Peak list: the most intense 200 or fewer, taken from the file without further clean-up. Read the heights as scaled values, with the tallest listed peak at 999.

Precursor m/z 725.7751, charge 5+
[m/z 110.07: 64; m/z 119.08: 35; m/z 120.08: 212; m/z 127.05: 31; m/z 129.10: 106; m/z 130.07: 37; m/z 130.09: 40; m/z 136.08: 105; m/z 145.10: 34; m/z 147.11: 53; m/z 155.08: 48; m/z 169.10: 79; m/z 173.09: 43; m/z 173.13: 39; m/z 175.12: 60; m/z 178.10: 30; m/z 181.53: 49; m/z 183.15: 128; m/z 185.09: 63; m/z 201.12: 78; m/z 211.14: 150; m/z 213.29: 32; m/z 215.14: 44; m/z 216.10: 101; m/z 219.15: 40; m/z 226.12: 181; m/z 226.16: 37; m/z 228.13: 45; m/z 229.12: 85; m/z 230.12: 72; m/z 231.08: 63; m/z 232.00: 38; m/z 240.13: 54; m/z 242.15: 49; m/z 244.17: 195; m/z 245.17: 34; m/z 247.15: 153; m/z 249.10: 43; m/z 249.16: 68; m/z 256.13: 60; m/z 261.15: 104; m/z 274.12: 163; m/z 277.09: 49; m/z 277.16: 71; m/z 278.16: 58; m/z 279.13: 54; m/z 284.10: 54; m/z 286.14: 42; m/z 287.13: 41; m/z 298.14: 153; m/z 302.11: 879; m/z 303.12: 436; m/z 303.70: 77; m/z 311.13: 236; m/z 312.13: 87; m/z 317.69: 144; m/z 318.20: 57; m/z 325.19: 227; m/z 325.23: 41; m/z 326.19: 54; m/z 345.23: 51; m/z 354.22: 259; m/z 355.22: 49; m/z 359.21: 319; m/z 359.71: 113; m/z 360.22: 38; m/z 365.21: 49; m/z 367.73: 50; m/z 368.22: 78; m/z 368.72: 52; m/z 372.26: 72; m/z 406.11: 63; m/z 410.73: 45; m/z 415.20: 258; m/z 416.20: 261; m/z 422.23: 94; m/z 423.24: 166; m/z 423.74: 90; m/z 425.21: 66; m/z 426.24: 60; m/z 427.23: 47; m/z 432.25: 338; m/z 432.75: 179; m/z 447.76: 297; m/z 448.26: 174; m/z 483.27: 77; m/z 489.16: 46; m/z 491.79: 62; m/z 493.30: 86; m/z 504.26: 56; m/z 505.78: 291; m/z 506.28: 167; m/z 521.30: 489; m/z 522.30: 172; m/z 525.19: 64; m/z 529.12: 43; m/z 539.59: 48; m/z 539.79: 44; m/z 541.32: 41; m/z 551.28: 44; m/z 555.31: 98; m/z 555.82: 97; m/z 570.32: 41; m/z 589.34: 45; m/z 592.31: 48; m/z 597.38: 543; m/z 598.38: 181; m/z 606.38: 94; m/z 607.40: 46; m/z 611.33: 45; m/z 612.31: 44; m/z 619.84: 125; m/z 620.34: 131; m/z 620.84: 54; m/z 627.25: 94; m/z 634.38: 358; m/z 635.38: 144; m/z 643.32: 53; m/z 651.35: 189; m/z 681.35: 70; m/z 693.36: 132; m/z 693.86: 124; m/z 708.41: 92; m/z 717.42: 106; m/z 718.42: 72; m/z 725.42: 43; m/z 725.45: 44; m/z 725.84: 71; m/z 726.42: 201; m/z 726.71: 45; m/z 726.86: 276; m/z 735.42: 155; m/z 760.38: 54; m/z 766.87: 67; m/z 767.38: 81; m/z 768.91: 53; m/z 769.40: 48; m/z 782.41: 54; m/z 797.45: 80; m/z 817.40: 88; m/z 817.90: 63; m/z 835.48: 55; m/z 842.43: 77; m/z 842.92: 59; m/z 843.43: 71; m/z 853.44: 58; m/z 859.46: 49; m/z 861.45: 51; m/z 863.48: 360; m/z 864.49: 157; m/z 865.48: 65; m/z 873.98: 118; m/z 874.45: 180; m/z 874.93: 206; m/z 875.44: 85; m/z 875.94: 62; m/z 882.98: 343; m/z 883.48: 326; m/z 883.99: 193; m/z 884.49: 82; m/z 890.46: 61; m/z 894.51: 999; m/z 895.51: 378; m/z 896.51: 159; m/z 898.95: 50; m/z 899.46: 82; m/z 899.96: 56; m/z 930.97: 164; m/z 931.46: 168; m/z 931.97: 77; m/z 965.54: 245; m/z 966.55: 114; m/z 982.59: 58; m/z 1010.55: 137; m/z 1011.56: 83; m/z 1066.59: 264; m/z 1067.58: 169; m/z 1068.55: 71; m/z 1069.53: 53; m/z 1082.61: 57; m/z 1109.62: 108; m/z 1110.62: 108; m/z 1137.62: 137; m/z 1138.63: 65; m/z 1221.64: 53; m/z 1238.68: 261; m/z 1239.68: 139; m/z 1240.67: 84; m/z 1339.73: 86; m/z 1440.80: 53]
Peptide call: RHAGVLTQFVEM(ox)M(ox)TNLPLNTTTATAPAEPQKPK
Estimated confidence: 99%
Modified residues: oxidation on M12 and oxidation on M13 | Chemical formula: C157H258N44O50S2 | Theoretical neutral mass: 3623.8440 Da | Precursor error: -1.3 ppm | Intensity explained: 67% | Backbone bonds with an ion: 23 of 32 | From protein: Protein ref(2)P (ref(2)P, P14199) | Protein's organism: Drosophila melanogaster | Precursor neutral mass: 3623.839 Da
Explained peaks:
894.51,y8
597.38,y5
521.30,b5
895.51,y8 isotope
863.48,b8
634.38,b6
882.98,y17^2
432.25,b8^2
883.48,y17^2 isotope
359.21,b7-H2O^2
447.76,y8^2
505.78,b9^2
1066.59,y10
1238.68,b11
354.22,int PQK
965.54,y9
325.19,int NLP
120.08,Imm-F
244.17,y2
883.99,y17^2 2nd isotope
651.35,int PAEPQK
598.38,y5 isotope
226.12,int PQ
432.75,b8^2 isotope
448.26,y8^2 isotope
522.30,b5 isotope
931.46,b16^2 isotope
506.28,b9^2 isotope
423.24,b8-H2O^2
930.97,b16^2
896.51,y8 2nd isotope
864.49,b8 isotope
735.42,b7
298.14,int PAE
211.14,int LP
635.38,b6 isotope
317.69,b6^2
1239.68,b11 isotope
1137.62,y11
1010.55,b9
693.36,b12^2
620.34,b11^2 isotope
183.15,int LP-CO
619.84,b11^2
693.86,b12^2 isotope
873.98,y17-H2O^2
966.55,y9 isotope
359.71,b7-H2O^2 isotope
1109.62,b10
1110.62,b10 isotope
717.42,b7-H2O
129.10,y1-H2O
261.15,b5^2
216.10,int TN
555.31,b10^2
555.82,b10^2 isotope
422.23,b4
606.38,a6
708.41,y6-H2O
423.74,b8-H2O^2 isotope
817.40,b14^2
493.30,a5
1339.73,y13
229.12,int VE
1011.56,b9 isotope
884.49,y17^2 3rd isotope
797.45,y7
169.10,int AP
201.12,int VE-CO
368.22,b7^2
931.97,b16^2 2nd isotope
483.27,y9^2
230.12,int TQ
718.42,b7-H2O isotope
372.26,y3
1068.55,y29^3
766.87,b13^2
1138.63,y11 isotope
110.07,Imm-H
817.90,b14^2 isotope
426.24,int TNLP
318.20,b6^2 isotope
504.26,b5-NH3
620.84,b11^2 2nd isotope
240.13,int APA
326.19,int NLP isotope
147.11,y1
768.91,y15-H2O^2
1221.64,b11-NH3
355.22,int PQK isotope
277.09,int EM(ox)
242.15,y4-NH3^2
365.21,b3
155.08,int TA-H2O
769.40,y15-H2O^2 isotope
611.33,b11-NH3^2
228.13,int NL
215.14,int LT
173.09,int TA
130.09,y1-NH3
360.22,b7-H2O^2 2nd isotope
226.16,y2-H2O
145.10,int TA-CO
245.17,y2 isotope

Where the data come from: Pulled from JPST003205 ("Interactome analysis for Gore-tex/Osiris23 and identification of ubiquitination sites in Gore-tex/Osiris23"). Sample from Drosophila melanogaster. The sample: strain: Schneider 2 (S2) cells; material: cultured cells; medium: Sf-900II serum-free medium. The enzyme used for digestion was trypsin.